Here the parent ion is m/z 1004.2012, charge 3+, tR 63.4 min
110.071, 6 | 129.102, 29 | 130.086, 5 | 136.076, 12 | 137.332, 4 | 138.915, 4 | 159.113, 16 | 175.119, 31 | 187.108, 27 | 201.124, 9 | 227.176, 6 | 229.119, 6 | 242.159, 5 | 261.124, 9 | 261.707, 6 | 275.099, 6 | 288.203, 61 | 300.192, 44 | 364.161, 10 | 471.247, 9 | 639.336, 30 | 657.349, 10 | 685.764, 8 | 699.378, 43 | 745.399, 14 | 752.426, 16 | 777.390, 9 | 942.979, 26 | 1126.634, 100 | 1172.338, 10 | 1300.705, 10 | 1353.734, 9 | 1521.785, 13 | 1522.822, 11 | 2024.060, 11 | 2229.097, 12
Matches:
- SVLLDEILKDPEHPNKDYLINFEIR, probability 90%
Monoisotopic mass: 3009.5811 Da
Matched intensity: 68%
Backbone bonds with an ion: 7 of 24
Source protein: WD repeat-containing protein 35 (WDR35, Q9P2L0)
Neutral mass: 3009.582 Da
Order not shown by the fragments: S1-V2, L4-E6, I7-D10, P11-H13, P14-E23
Assignments:
175.119	y1
288.203	y2
942.979	y15(2+)
187.108	b2
300.192	b3
657.349	b6
1126.634	b10
745.399	b13(2+)
639.336	b6-H2O
752.426	b7-H2O
159.113	a2
201.124	int(LD-CO)
227.176	int(LL)
229.119	int(LD)
364.161	int(PEH)
471.247	int(LLDE)
110.071	immonium H
136.076	immonium Y

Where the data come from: In terms of species, the sample is from Homo sapiens. Peptides were generated by digestion with trypsin. Fragmentation by HCD.